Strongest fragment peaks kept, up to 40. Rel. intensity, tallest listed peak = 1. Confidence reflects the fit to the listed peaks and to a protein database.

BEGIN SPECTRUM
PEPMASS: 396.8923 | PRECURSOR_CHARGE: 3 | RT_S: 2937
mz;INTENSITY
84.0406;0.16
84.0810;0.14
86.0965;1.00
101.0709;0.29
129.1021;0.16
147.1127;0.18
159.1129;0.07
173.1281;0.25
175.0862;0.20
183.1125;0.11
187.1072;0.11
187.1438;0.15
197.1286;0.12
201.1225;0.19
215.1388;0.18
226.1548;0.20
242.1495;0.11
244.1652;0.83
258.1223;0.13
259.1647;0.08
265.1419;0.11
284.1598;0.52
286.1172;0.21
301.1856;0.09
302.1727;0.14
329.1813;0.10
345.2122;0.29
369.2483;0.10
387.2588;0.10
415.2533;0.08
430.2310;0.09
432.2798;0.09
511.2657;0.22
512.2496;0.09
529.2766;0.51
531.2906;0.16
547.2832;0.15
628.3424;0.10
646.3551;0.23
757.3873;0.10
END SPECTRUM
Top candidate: ITSLQVW[Oxidation]TPK
Confidence in the match: moderate, 75%
Precursor neutral mass: 1187.655 Da
Ion assignments: [(84.0810, "imm K-NH3"), (86.0965, "imm L/I"), (101.0709, "imm Q"), (129.1021, "y1-H2O"), (147.1127, "y1"), (173.1281, "internal-SL-CO"), (183.1125, "internal-SL-H2O"), (187.1438, "a2"), (197.1286, "b2-H2O"), (201.1225, "internal-SL"), (215.1388, "b2"), (226.1548, "y2-H2O"), (242.1495, "internal-LQ"), (244.1652, "y2"), (265.1419, "y4-H2O++"), (284.1598, "b3-H2O"), (302.1727, "b3"), (329.1813, "internal-SLQ"), (345.2122, "y3"), (387.2588, "a4"), (415.2533, "b4"), (430.2310, "internal-TSLQ"), (529.2766, "y4-H2O"), (547.2832, "y4"), (628.3424, "y5-H2O"), (646.3551, "y5"), (757.3873, "y6-NH3")]

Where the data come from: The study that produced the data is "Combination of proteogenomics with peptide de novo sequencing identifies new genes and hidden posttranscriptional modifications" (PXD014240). The sample originates from Sordaria macrospora. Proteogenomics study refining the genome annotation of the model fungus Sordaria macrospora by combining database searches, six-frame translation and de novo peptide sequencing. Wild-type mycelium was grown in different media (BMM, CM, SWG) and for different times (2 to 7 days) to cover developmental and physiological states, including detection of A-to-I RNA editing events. Protein digestion was performed with trypsin.